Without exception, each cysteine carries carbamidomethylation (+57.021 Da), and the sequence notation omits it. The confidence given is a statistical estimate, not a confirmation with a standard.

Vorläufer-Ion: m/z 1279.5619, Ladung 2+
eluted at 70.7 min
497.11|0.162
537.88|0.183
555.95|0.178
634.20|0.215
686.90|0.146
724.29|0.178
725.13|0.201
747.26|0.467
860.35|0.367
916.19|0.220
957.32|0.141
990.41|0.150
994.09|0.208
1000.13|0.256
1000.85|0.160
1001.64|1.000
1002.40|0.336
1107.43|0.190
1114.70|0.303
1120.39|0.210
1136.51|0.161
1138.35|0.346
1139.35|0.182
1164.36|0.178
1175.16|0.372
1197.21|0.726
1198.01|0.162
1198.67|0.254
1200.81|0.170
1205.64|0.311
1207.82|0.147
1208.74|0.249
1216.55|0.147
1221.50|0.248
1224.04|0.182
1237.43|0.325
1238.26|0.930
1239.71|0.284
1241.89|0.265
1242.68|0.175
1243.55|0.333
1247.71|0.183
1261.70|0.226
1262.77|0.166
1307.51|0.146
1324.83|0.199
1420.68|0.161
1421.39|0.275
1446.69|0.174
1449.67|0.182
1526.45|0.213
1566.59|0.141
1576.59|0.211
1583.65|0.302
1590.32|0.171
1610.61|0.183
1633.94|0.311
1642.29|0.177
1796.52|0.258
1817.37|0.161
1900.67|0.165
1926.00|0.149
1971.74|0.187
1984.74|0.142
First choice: AATDIDASTEYNMEDALLNDETR [0.90]
PTMs: none
Formula: C104H164N28O45S
Theoretical neutral mass: 2557.1126 Da
Intensity explained: 21%
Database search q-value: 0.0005
Measured neutral mass: 2557.109 Da
Residues whose order the peaks leave open: T3-D6, S8-E10, N12-A16, N19-R23
Annotation: 634.20: y_5, 747.26: y_6, 860.35: y_7, 957.32: b_10-H2O, 1120.39: b_11-H2O, 1138.35: b_11, 1139.35: b_11 13C, 1208.74: y_21²⁺, 1420.68: y_12, 1566.59: y_13-NH3, 1583.65: y_13, 1610.61: b_15-NH3, 1900.67: y_16, 1971.74: y_17

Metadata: The protein sample was treated with trypsin for digestion. How were the ions fragmented? By CID. Expect fragment mass errors of up to 0.5 m/z.